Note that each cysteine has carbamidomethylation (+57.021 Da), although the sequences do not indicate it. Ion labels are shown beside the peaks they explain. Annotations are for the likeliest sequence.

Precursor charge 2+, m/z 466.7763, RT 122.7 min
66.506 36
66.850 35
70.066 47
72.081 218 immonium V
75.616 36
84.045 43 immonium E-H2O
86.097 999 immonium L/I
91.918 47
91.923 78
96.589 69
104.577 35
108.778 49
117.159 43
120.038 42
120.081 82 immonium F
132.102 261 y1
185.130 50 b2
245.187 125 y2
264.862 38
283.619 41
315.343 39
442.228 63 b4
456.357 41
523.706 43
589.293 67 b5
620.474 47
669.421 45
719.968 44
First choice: LAEQFVLL
How sure: 98%
Close rivals: none
Molecular formula: C45H73N9O12; Calculated mass: 931.5379 Da; Organism: Homo sapiens; Measured neutral mass: 931.538 Da; Peptide ends: one end was not made by the enzyme; Order not shown by the fragments: L1-A2, E3-Q4

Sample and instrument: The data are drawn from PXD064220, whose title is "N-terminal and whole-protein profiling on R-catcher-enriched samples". The sample comes from Homo sapiens. Sample details: material: cell line lysate, R-catcher-enriched proteins; treatment: R-catcher pull-down (N-terminal arginylation binder); extract: whole-protein tryptic digest, high-pH RPLC fractionated; fraction: high-pH fraction 12. Digestion enzyme: trypsin. Instrument and fragmentation method: Q Exactive, HCD.